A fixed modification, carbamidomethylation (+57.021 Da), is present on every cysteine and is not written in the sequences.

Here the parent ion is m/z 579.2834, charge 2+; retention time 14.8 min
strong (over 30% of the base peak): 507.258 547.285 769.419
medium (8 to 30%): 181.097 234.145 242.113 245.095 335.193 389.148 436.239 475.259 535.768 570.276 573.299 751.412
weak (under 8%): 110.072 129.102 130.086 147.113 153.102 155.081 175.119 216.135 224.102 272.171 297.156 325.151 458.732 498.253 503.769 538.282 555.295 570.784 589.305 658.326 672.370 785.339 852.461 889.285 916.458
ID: SGPM(ox)PVHTTSK
P(correct): 99%
Modified residues: oxidation on M4
Monoisotopic mass: 1156.5547 Da
Mass error: -2.1 ppm
Intensity explained: 89%
Bond coverage: 10 of 10
Observed mass: 1156.552 Da
Assigned peaks: 147.113 = y1, 234.145 = y2, 335.193 = y3, 436.239 = y4, 573.299 = y5, 672.370 = y6, 769.419 = y7, 916.458 = y8, 458.732 = y8^2, 507.258 = y9^2, 535.768 = y10^2, 242.113 = b3, 389.148 = b4, 129.102 = y1-H2O, 130.086 = y1-NH3, 216.135 = y2-H2O, 751.412 = y7-H2O, 852.461 = y8-CH4SO, 475.259 = y9-CH4SO^2, 498.253 = y9-H2O^2, 503.769 = y10-CH4SO^2, 224.102 = b3-H2O, 325.151 = b4-CH4SO, 658.326 = b7-CH4SO, 547.285 = precursor-CH4SO^2, 570.276 = precursor-H2O^2, 155.081 = int. GP, 245.095 = int. PM(ox), 110.072 = imm(H)

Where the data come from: The sample derives from Homo sapiens. Dissociation method: HCD.